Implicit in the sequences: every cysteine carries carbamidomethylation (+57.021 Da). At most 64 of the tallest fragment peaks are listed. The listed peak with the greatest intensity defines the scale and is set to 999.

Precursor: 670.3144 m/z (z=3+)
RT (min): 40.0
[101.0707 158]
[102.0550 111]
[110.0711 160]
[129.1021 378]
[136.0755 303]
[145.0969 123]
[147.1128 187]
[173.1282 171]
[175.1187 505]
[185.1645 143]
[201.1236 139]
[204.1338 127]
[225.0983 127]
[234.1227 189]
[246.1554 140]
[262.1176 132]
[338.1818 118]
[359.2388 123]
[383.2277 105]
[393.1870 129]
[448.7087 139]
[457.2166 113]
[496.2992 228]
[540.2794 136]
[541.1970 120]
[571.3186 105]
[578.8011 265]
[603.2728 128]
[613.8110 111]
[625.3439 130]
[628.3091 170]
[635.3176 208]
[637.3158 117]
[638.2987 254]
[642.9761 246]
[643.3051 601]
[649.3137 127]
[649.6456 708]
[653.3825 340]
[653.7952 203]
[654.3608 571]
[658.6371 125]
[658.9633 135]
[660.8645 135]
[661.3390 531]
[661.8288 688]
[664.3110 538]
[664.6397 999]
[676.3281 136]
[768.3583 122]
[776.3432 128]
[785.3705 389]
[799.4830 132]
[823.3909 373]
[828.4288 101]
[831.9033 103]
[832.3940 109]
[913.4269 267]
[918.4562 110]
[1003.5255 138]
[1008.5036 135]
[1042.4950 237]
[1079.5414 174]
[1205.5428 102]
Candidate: QAM(+15.99)KDITYEQCEHLAR (99%)
Mods: oxidation on M3 | Formula: C83H133N25O29S2 | Monoisotopic mass: 2007.9142 Da | Precursor error: +3.5 ppm | Bonds covered: 10 of 15 | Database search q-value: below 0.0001 | Observed mass: 2007.921 Da | Order not shown by the fragments: Q1-M3, K4-I6, Y8-E9
What each peak is:
175.1187,y1
246.1554,y2
359.2388,y3
496.2992,y4
625.3439,y5
785.3705,y6
393.1870,y6^2
913.4269,y7
457.2166,y7^2
1205.5428,y9
603.2728,y9^2
653.7952,y10^2
831.9033,y13^2
768.3583,y6-NH3
448.7087,y7-NH3^2
823.3909,y13-NH3^2
101.0707,a1
664.3110,precursor-H2O^3
664.6397,precursor-NH3^3
102.0550,imm E
110.0711,imm H
136.0755,imm Y

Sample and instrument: The proteins had been digested by trypsin. Instrument: Orbitrap Exploris 480; fragmentation: HCD.